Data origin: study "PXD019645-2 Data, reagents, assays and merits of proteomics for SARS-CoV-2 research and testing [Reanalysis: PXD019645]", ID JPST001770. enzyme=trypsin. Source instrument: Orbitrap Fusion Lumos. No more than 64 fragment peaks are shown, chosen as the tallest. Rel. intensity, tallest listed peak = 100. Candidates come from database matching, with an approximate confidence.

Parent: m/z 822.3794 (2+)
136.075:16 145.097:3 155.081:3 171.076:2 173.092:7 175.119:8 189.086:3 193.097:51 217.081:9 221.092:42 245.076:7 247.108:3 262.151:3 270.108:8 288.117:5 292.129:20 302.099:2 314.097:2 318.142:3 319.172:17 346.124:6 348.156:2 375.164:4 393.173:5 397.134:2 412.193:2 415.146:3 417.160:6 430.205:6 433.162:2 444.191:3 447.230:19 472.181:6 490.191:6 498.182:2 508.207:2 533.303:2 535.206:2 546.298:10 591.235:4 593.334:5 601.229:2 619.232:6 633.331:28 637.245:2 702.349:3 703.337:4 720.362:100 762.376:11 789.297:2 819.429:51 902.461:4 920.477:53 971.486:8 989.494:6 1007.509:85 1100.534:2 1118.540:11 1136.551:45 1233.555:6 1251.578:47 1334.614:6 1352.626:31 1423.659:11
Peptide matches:
- GYATDESTVSSVQGSR (prob. 0.99)
PTMs: none; Calculated mass: 1642.7435 Da; Precursor error: +0.5 ppm; Share of listed intensity explained: 91%; Backbone bonds with an ion: 14 of 15
Annotation: 136.08 = imm Y, 145.10 = internal AT-CO, 155.08 = internal AT-H2O, 171.08 = internal ST-H2O, 173.09 = internal AT, 175.12 = y1, 189.09 = internal ST, 193.10 = a2, 217.08 = internal TD, 221.09 = b2, 245.08 = internal DE, 262.15 = y2, 270.11 = internal ATD-H2O, 288.12 = internal ATD, 292.13 = b3, 319.17 = y3, 346.12 = internal TDE, 375.16 = b4-H2O, 393.17 = b4, 417.16 = internal ATDE, 430.21 = y4-NH3, 447.23 = y4, 490.19 = b5-H2O, 508.21 = b5, 546.30 = y5, 619.23 = b6-H2O, 633.33 = y6, 637.25 = b6, 702.35 = y7-H2O, 703.34 = y7-NH3, 720.36 = y7, 819.43 = y8, 902.46 = y9-H2O, 920.48 = y9, 989.49 = y10-H2O, 1007.51 = y10, 1118.54 = y11-H2O, 1136.55 = y11, 1251.58 = y12, 1334.61 = y13-H2O, 1352.63 = y13, 1423.66 = y14